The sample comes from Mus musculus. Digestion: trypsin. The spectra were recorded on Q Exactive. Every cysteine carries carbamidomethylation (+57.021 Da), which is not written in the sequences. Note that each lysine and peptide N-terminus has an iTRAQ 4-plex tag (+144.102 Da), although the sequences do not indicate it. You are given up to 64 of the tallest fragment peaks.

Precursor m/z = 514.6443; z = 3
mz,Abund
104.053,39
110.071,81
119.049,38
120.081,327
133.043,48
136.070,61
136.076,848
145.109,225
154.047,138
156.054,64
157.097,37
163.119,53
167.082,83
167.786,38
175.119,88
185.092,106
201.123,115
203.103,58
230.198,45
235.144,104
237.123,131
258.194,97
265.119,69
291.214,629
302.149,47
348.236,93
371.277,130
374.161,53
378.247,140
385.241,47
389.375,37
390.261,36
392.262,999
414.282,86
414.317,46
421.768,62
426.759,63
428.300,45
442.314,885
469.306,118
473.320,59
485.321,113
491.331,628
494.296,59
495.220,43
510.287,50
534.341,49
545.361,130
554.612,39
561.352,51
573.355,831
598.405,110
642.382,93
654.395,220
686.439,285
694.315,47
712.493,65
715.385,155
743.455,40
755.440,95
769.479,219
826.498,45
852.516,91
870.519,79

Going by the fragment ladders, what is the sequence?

Charge 3+ and m/z 514.6443 put the neutral mass of the precursor at 1540.911 Da.

y ions read from the C-terminal end; the starting point is water plus a proton (19.018):
y1 291.214: +272.196 = K(+144.10)
y2 392.262: +101.048 = T
y3 491.331: +99.069 = V
y4 654.395: +163.064 = Y
y5 755.440: +101.045 = T
Step from the final y ion to the whole peptide (MH+): 786.48 = a stretch of undetermined residues

With a proton (1.007) as the starting point, the b ladder from the N-terminus reads:
b1 258.194: +257.187 = L/I with the terminal +144.10
b2 371.277: +113.083 = L/I
b3 442.314: +71.037 = A
b4 573.355: +131.041 = M
b5 686.439: +113.084 = L/I

The complement of y 755.440 lies 101.05 from b 686.439: T

The matched peptide is LLAMLTTYVTK, calculated mass 1540.914 Da. The steps do not tell L from I, so the letters chosen there are not shown by the ladders.

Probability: 0.99
Annotated peaks: 104.053 [immonium M]; 136.076 [immonium Y]; 145.109 [intact tag]; 185.092 [int TT-H2O]; 201.123 [int VT]; 203.103 [int TT]; 230.198 [a1]; 237.123 [int TY-CO]; 258.194 [b1]; 265.119 [int TY]; 291.214 [y1]; 371.277 [b2]; 392.262 [y2]; 414.317 [a3]; 442.314 [b3]; 473.320 [y3-H2O]; 491.331 [y3]; 545.361 [a4]; 573.355 [b4]; 654.395 [y4]; 686.439 [b5]; 755.440 [y5]; 769.479 [b6-H2O]; 870.519 [b7-H2O]